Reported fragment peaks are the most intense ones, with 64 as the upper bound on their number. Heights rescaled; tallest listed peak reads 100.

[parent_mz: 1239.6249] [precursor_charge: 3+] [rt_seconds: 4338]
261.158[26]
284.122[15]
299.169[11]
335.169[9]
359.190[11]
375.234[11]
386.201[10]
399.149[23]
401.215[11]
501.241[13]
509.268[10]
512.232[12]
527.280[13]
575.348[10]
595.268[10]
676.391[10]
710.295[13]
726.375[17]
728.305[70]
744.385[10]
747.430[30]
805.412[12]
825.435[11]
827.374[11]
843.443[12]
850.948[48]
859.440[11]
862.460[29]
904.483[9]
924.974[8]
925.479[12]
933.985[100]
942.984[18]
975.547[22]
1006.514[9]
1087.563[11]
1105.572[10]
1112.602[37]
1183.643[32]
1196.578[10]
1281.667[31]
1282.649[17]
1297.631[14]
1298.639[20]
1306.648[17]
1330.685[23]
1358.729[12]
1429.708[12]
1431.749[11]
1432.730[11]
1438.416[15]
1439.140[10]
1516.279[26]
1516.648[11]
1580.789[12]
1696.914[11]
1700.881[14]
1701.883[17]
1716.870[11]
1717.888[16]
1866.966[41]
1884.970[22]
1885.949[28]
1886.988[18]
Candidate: GSITSVQAVYVPADDLTDP(ox)APATTFAHLDATTVLSR (fair)
Neutral mass: 3715.853 Da
Explained peaks: 933.985 is y(18)-H2O 2+, 850.948 is y(16) 2+, 1866.966 is y(18)-H2O, 1112.602 is y(10), 1183.643 is y(11), 747.430 is y(7), 862.460 is y(8), 399.149 is int PADD, 1330.685 is y(12), 975.547 is y(9), 1884.970 is y(18), 942.984 is y(18) 2+, 726.375 is b(8)-H2O, 1306.648 is y(25) 2+, 1701.883 is y(16) iso1, 284.122 is int PAD, 1297.631 is y(25)-H2O 2+, 1700.881 is y(16), 527.280 is b(6)-H2O, 843.443 is b(9), 512.232 is int PADDL, 1431.749 is y(13), 1087.563 is b(11)-H2O, 825.435 is b(9)-H2O, 359.190 is b(4), 375.234 is y(3), 299.169 is int VQA, 676.391 is y(6), 386.201 is int SVQA, 744.385 is b(8), 575.348 is y(5), 1105.572 is b(11), 1006.514 is b(10)

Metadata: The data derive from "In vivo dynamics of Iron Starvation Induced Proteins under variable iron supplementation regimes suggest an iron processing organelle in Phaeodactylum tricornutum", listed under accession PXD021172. The origin of the sample is Phaeodactylum tricornutum. Sample conditions: material: cells. Proteins were digested with trypsin. Instrument: Q Exactive Plus.